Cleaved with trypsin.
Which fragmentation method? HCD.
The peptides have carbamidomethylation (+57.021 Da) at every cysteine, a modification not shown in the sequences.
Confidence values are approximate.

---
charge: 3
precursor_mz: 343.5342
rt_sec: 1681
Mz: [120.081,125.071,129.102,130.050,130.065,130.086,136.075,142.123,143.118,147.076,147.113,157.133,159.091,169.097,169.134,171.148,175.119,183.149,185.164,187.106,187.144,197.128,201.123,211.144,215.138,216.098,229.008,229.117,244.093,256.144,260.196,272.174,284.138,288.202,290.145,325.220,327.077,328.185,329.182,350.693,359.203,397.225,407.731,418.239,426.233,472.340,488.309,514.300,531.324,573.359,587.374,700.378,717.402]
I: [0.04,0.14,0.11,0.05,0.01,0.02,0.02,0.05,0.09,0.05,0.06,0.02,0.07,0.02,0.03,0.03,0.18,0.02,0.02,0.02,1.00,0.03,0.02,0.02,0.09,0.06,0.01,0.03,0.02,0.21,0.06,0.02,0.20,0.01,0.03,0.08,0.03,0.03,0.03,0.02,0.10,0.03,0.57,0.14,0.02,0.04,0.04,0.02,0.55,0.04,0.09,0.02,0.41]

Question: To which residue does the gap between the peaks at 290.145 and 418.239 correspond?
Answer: A difference of 128.094 is observed; it matches lysine (K), residue mass 128.095.

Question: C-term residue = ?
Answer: Arginine, symbol R.

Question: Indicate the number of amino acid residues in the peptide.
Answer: Residues: 8.

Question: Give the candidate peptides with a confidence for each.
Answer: {"TLPWLKDR": 0.99}

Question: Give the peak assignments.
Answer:
ion	m/z
immonium W	159.091
y1	175.119
LP-CO internal	183.149
a2	187.144
b2-H2O	197.128
LP internal	211.144
b2	215.138
PW-CO internal	256.144
PW internal	284.138
y2	290.145
y5-NH3^2+	350.693
y5^2+	359.203
LPW internal	397.225
y6^2+	407.731
y3	418.239
y4-NH3	514.300
y4	531.324
y5-NH3	700.378
y5	717.402

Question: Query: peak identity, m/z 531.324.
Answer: m/z 531.324 corresponds to y4, i.e. the last 4 residues (LKDR), charge 1+.